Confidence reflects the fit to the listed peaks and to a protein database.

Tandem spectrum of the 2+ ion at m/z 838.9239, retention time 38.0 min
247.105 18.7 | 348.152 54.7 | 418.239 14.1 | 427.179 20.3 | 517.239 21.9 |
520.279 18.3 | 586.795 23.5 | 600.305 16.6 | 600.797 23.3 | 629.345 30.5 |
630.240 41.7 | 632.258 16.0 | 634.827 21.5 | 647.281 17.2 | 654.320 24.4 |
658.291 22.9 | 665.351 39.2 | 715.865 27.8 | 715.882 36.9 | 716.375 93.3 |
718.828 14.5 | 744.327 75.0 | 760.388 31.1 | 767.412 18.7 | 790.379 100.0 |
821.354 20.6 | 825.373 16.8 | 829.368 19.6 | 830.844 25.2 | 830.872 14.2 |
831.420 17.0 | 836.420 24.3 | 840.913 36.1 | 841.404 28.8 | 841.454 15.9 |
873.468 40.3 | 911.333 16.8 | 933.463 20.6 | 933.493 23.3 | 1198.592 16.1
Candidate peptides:
1) LAHHLGMIAGGTGITPM [more likely than not, 80%]
Marked peaks:
- 348.152: y3
- 873.468: b8
- 665.351: b14(2+)
- 715.882: b15(2+)
- 760.388: b7
- 629.345: b6
- 247.105: y2
- 1198.592: b13-H2O

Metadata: Sample conditions: organism: Macaca fascicularis; material: sperm. The peptides come from proteins digested with trypsin. Spectra from timsTOF Pro.